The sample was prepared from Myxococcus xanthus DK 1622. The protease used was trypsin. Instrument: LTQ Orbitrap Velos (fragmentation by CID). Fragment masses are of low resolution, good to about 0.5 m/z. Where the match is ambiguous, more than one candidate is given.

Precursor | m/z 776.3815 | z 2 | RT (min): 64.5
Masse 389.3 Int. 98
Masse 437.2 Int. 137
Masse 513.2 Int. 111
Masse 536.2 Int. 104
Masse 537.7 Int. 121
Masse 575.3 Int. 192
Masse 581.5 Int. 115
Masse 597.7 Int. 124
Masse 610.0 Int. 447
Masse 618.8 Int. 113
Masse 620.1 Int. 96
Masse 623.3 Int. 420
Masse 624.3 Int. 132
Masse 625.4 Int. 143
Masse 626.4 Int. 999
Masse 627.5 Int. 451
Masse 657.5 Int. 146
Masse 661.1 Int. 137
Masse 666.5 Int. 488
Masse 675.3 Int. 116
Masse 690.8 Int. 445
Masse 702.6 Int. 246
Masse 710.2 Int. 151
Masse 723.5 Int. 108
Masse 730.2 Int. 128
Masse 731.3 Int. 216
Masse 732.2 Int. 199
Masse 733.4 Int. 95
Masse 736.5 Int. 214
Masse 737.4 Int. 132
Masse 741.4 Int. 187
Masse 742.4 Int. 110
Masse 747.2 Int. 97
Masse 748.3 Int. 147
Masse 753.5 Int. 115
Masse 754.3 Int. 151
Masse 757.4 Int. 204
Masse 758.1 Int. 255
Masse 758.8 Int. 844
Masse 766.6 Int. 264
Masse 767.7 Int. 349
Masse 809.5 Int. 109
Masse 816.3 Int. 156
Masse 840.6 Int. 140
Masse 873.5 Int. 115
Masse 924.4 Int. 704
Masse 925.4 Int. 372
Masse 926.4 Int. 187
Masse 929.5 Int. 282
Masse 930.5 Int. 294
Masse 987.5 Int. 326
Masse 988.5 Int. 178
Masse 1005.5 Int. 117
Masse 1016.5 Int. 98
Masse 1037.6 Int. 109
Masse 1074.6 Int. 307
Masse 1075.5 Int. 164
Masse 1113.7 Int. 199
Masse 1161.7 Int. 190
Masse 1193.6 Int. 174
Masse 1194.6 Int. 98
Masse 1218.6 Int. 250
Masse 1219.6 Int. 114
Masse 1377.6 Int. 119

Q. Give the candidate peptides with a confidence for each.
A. GYLGSSGGHLSFVDR
Confidence: 0.99
Close rivals: none

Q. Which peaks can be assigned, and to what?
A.
| m/z | ion |
|---|---|
| 389.3 | y3 |
| 536.2 | y4 |
| 581.5 | y11(2+) |
| 610.0 | y12(2+) |
| 623.3 | y5 |
| 624.3 | y5 iso1 |
| 666.5 | y13(2+) |
| 736.5 | y6 |
| 737.4 | y6 iso1 |
| 767.7 | precursor-18(2+) |
| 816.3 | b9 |
| 873.5 | y7 |
| 929.5 | b10 |
| 930.5 | y8 |
| 987.5 | y9 |
| 988.5 | y9 iso1 |
| 1016.5 | b11 |
| 1074.6 | y10 |
| 1075.5 | y10 iso1 |
| 1161.7 | y11 |
| 1218.6 | y12 |
| 1219.6 | y12 iso1 |
| 1377.6 | b14 |

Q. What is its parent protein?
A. Lipoprotein (MXAN_6658, Q1CXU8), residues 446 to 460.

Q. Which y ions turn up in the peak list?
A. y3, y4, y5, y6, y7, y8, y9, y10, y11, y12 and y13.

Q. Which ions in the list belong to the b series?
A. b9, b10, b11 and b14.